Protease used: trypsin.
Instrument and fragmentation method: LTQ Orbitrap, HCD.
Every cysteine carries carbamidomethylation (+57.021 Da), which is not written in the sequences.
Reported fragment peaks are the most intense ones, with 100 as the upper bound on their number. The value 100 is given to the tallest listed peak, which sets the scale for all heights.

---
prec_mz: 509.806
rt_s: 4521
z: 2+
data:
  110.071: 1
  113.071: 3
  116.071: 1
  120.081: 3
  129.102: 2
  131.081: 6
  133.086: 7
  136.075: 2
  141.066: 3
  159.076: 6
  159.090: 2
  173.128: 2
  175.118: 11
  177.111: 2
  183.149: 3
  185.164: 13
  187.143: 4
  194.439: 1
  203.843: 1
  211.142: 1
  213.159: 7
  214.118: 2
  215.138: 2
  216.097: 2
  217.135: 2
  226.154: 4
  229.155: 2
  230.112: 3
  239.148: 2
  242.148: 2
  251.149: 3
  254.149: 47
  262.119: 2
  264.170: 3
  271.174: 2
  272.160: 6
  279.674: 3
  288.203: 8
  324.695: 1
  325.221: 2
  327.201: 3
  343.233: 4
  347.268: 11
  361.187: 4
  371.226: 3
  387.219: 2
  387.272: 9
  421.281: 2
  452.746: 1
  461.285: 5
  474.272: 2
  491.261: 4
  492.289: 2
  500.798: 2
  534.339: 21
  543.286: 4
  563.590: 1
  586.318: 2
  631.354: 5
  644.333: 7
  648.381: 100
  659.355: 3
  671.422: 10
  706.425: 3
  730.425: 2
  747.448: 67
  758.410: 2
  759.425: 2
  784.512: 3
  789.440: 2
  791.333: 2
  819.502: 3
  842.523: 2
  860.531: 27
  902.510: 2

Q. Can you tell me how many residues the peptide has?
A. Its length is 9 residues.

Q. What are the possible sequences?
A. GTLVNFVLR, probability 0.99

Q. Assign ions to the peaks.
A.
120.08	imm F
131.08	a2
141.07	b2-18
159.08	b2
175.12	y1
185.16	internal LV-28
187.14	internal TL-28
213.16	internal LV
214.12	internal VN
215.14	internal TL
254.15	b3-18
262.12	internal NF
271.17	y2-17
272.16	b3
288.20	y2
324.70	y5^2
327.20	internal LVN
343.23	a4
361.19	internal VNF
371.23	b4
387.27	y3
474.27	internal LVNF
500.80	parent-18^2
534.34	y4
631.35	y5-17
648.38	y5
730.43	y6-17
747.45	y6
860.53	y7

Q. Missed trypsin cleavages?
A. No, none.